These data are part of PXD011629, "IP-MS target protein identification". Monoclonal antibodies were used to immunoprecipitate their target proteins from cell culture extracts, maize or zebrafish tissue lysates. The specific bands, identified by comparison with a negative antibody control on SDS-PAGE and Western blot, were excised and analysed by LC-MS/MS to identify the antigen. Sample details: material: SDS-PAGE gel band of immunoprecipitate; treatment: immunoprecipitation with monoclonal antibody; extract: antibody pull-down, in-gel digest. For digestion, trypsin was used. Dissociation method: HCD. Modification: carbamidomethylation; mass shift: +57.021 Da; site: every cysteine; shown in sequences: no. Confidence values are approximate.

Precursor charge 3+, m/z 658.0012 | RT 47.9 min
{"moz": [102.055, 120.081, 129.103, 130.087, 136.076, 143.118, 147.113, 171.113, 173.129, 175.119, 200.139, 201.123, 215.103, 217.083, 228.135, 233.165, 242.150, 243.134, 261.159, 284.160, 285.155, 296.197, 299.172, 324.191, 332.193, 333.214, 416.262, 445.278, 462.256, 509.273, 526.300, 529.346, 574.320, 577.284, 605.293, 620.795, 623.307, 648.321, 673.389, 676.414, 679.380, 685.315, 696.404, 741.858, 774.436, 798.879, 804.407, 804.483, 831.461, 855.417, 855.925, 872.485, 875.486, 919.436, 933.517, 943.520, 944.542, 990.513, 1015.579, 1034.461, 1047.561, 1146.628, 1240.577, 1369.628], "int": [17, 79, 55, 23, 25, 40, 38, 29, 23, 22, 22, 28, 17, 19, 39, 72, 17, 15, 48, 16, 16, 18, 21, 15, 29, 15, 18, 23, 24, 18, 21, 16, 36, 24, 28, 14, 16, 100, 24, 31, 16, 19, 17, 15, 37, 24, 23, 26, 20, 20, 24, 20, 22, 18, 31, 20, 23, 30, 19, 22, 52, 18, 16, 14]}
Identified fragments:
imm. E: 102.055
y1-H2O: 129.103
y1-NH3: 130.087
y1: 147.113
GVA internal: 228.135
b2: 242.150
GIN internal: 285.155
b3: 299.172
y3: 333.214
y4: 462.256
b5-NH3: 509.273
b5: 526.300
y5: 577.284
y6: 648.321
b7-NH3: 679.380
b7: 696.404
y8: 804.407
y9: 919.436
y10: 1034.461
Ranking:
  LQGINLGLEDDGVADESVK [0.99]
Mods: none; Monoisotopic mass: 1970.9797 Da; Error: +1.1 ppm; Explained intensity: 31%; Bonds covered: 12 of 18; Organism: Homo sapiens; Precursor neutral mass: 1970.982 Da; Residues the ladder does not order: L1-Q2, I4-N5, L6-G7, L8-E9, G12-V13, S17-V18